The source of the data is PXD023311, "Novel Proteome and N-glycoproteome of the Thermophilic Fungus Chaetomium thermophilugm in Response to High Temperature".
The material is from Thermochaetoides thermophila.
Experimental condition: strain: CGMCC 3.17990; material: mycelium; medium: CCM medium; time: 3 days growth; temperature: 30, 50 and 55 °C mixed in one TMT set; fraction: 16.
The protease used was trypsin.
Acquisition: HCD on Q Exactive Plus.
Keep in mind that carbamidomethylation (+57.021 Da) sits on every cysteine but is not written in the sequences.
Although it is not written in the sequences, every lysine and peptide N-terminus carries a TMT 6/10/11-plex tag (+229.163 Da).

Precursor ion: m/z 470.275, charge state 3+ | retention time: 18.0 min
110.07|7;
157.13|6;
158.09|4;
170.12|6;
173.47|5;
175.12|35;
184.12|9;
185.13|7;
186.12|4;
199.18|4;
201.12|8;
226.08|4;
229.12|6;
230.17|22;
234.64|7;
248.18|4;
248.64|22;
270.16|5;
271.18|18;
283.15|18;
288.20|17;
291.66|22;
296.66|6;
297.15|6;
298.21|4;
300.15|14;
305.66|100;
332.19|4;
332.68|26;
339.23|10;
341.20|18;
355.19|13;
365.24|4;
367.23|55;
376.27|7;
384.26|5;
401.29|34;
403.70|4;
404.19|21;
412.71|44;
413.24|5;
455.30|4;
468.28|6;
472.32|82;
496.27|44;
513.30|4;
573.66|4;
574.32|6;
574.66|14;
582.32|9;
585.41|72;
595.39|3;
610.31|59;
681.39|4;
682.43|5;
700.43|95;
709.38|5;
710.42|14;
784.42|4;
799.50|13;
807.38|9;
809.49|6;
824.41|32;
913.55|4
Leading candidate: HENVDLAIIR
Chance of being right: 0.99
Runners-up: none close
Theoretical neutral mass: 1407.8037 Da | Explained intensity: 83% | Bond coverage: 9 of 9 | Neutral mass: 1407.803 Da | Order not shown by the fragments: none
Annotated peaks:
110.07|7 H immonium;
157.13|6 LA-CO internal;
158.09|4 y1-NH3;
170.12|6 unknown;
173.47|5 unknown;
175.12|35 y1;
184.12|9 b1^2;
185.13|7 LA internal;
186.12|4 unknown;
199.18|4 unknown;
201.12|8 DL-CO internal;
226.08|4 unknown;
229.12|6 DL internal;
230.17|22 whole tag;
234.64|7 unknown;
248.18|4 unknown;
248.64|22 b2^2;
270.16|5 unknown;
271.18|18 y2-NH3;
283.15|18 unknown;
288.20|17 y2;
291.66|22 unknown;
296.66|6 b3-H2O^2;
297.15|6 b3-NH3^2;
298.21|4 LAI internal;
300.15|14 DLA internal;
305.66|100 b3^2;
332.19|4 unknown;
332.68|26 unknown;
339.23|10 a1;
341.20|18 unknown;
355.19|13 b4^2;
365.24|4 unknown;
367.23|55 b1;
376.27|7 unknown;
384.26|5 y3-NH3;
401.29|34 y3;
403.70|4 b5-H2O^2;
404.19|21 b5-NH3^2;
412.71|44 b5^2;
413.24|5 DLAI internal;
455.30|4 y4-NH3;
468.28|6 a2;
472.32|82 y4;
496.27|44 b2;
513.30|4 unknown;
573.66|4 unknown;
574.32|6 unknown;
574.66|14 unknown;
582.32|9 a3;
585.41|72 y5;
595.39|3 unknown;
610.31|59 b3;
681.39|4 a4;
682.43|5 y6-H2O;
700.43|95 y6;
709.38|5 b4;
710.42|14 unknown;
784.42|4 unknown;
799.50|13 y7;
807.38|9 b5-NH3;
809.49|6 unknown;
824.41|32 b5;
913.55|4 y8